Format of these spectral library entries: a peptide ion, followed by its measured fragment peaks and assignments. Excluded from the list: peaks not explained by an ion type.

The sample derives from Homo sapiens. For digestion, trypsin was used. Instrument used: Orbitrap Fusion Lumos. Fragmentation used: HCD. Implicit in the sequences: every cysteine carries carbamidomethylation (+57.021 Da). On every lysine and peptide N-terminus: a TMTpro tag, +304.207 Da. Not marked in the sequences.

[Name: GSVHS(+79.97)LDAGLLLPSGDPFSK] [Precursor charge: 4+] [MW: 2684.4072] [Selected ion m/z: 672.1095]
110.07	14% <imm(H)>,
120.08	23% <imm(F)>,
157.10	12% <internal PS-CO>,
167.08	11% <internal PS-H2O>,
185.09	18% <internal PS>,
213.09	9% <internal DP>,
217.13	22% <internal PF-CO>,
245.13	7% <internal PF>,
305.21	38% <tag ion>,
343.20	8% <b4^2>,
357.14	48% <internal PSGD>,
377.71	19% <b5-H3PO4^2>,
391.74	9% <y4^2>,
434.25	22% <b6-H3PO4^2>,
451.32	63% <y1>,
454.19	12% <internal PSGDP>,
491.77	22% <b7-H3PO4^2>,
520.34	8% <a3>,
527.29	12% <b8-H3PO4^2>,
538.35	69% <y2>,
540.76	49% <b7^2>,
548.34	19% <b3>,
555.80	54% <b9-H3PO4^2>,
576.27	23% <b8^2>,
595.78	9% <b9-H2O^2>,
604.79	100% <b9^2>,
612.34	18% <b10-H3PO4^2>,
661.33	23% <b10^2>,
685.42	26% <y3>,
717.87	8% <b11^2>,
754.42	7% <b5-H3PO4>,
782.47	32% <y4>
Match confidence: almost certain, 98%

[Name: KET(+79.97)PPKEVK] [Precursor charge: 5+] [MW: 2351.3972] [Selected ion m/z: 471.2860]
305.21	76% <tag ion>,
340.22	100% <y3^2>,
369.26	72% <b1^2>,
433.78	45% <b2^2>,
451.32	85% <y1>,
475.30	96% <b3-H3PO4^2>,
502.37	5% <internal PK-CO>,
523.83	8% <b4-H3PO4^2>,
530.36	8% <internal PK>,
550.39	26% <y2>,
556.37	13% <y4^2>,
562.35	7% <internal KE>,
595.89	9% <y5-H2O^2>,
604.90	12% <y5^2>,
659.40	6% <internal PKE>,
661.42	9% <y3-H2O>,
679.43	15% <y3>
Match confidence: almost certain, 99%

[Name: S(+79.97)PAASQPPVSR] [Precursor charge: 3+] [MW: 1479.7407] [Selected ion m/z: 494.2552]
158.09	12% <y1-NH3>,
175.12	100% <y1>,
229.64	11% <y4^2>,
278.17	17% <y5^2>,
305.21	40% <tag ion>,
458.27	41% <y4>,
471.29	18% <b2-H3PO4>,
537.31	16% <y5-H2O>,
538.30	16% <y5-NH3>,
542.33	30% <b3-H3PO4>,
555.32	99% <y5>,
613.36	14% <b4-H3PO4>,
640.30	19% <b3>,
666.36	13% <y6-NH3>,
770.42	18% <y7>
Match confidence: almost certain, 99%